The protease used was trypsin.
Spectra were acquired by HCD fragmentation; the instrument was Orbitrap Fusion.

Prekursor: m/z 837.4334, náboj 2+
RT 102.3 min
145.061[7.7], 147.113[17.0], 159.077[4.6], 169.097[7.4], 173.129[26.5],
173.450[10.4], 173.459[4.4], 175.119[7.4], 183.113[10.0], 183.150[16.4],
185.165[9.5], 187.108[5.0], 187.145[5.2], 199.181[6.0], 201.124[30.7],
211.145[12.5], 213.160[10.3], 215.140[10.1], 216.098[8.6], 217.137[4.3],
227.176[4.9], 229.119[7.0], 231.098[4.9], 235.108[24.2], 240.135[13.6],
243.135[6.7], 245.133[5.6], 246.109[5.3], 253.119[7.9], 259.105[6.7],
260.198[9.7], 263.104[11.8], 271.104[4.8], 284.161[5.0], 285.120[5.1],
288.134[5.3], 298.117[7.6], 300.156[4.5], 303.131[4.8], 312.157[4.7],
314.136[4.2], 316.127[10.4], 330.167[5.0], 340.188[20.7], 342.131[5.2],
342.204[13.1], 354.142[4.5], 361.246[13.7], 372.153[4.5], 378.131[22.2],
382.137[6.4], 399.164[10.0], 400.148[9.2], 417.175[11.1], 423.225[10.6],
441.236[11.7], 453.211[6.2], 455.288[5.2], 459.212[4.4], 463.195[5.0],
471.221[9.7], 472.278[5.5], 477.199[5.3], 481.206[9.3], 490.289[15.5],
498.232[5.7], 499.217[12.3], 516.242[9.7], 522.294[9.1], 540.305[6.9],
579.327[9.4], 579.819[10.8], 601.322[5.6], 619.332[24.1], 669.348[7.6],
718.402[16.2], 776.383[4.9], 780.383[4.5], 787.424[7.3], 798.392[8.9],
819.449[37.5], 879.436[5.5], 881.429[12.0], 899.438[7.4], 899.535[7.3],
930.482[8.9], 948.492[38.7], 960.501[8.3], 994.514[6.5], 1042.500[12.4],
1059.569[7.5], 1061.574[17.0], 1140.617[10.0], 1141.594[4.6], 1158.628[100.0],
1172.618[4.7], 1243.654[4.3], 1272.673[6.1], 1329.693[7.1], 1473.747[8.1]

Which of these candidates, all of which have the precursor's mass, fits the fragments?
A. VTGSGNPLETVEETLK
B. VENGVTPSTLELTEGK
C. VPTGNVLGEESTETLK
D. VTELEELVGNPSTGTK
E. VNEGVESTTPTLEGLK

A
Per candidate, the matched b and y ions number 16 for A, 2 for B, 4 for C, 4 for D and 2 for E.

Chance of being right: 0.99
Peak annotations:
- 147.11: y1
- 260.20: y2
- 361.25: y3
- 490.29: y4
- 619.33: y5
- 718.40: y6
- 819.45: y7
- 948.49: y8
- 1061.57: y9
- 1158.63: y10
- 579.82: y10++
- 1272.67: y11
- 1329.69: y12
- 1473.75: y14
- 201.12: b2
- 516.24: b6
- 472.28: y4-H2O
- 601.32: y5-H2O
- 930.48: y8-H2O
- 1140.62: y10-H2O
- 1141.59: y10-NH3
- 183.11: b2-H2O
- 240.14: b3-H2O
- 498.23: b6-H2O
- 499.22: b6-NH3
- 173.13: a2
- 145.06: int GS
- 159.08: int TG
- 183.15: int PL-CO
- 187.15: int TL-CO
- 211.15: int PL
- 215.14: int TL
- 229.12: int VE
- 231.10: int ET
- 243.14: int LE
- 246.11: int TGS
- 259.11: int SGN
- 303.13: int TGSG
- 312.16: int ETV-H2O
- 316.13: int GSGN
- 330.17: int ETV
- 340.19: int PLE
- 441.24: int PLET
- 459.21: int ETVE
- 540.31: int PLETV
- 669.35: int PLETVE